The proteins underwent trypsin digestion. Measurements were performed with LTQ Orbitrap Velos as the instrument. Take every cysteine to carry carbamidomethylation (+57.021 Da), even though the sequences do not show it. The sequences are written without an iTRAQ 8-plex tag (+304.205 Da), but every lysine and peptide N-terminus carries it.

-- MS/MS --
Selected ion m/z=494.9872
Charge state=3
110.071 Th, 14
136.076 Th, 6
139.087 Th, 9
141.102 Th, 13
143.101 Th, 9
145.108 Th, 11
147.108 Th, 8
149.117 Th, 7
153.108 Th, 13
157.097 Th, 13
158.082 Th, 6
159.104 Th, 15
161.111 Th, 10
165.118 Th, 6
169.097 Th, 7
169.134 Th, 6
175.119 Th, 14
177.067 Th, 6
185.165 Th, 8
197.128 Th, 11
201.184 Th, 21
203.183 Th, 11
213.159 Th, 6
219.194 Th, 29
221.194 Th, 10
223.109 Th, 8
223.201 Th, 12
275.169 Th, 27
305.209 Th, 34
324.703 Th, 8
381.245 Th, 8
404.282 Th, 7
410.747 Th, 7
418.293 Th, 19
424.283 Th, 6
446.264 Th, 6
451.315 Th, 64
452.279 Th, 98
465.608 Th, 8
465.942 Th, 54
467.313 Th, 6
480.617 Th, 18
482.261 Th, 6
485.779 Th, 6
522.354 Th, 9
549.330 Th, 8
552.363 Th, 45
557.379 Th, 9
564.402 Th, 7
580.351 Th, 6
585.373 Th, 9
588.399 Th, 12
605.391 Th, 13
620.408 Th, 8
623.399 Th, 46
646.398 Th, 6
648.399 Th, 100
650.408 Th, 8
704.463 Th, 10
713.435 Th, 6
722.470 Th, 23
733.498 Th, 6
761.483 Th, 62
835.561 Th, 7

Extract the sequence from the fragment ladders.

Neutral precursor mass: 1481.940 Da, from m/z 494.9872 at charge 3+.

Reading from the C-terminal end, the y series starts at water plus a proton (19.018):
y1 451.315: +432.297 = K(+304.21)
y2 552.363: +101.048 = T
y3 623.399: +71.036 = A
y4 722.470: +99.071 = V
How far from the last y ion to MH+? 760.48 = an unread stretch

From a start of one proton (1.007), the b ions read from the N-terminal end:
b1 452.279: +451.272 = F with the terminal +304.21
b2 549.330: +97.051 = P
b3 648.399: +99.069 = V
b4 761.483: +113.084 = L/I

The matched peptide reads FPVIVATK and has a calculated mass of 1481.943 Da. The mass differences alone cannot distinguish L from I.

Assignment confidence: 99%
Ions assigned: 169.134 (int(PV-CO)), 185.165 (int(VI-CO)), 197.128 (int(PV)), 213.159 (int(VI)), 305.209 (whole tag), 424.283 (a1), 451.315 (y1), 452.279 (b1), 549.330 (b2), 552.363 (y2), 605.391 (y3-H2O), 620.408 (a3), 623.399 (y3), 648.399 (b3), 704.463 (y4-H2O), 722.470 (y4), 761.483 (b4)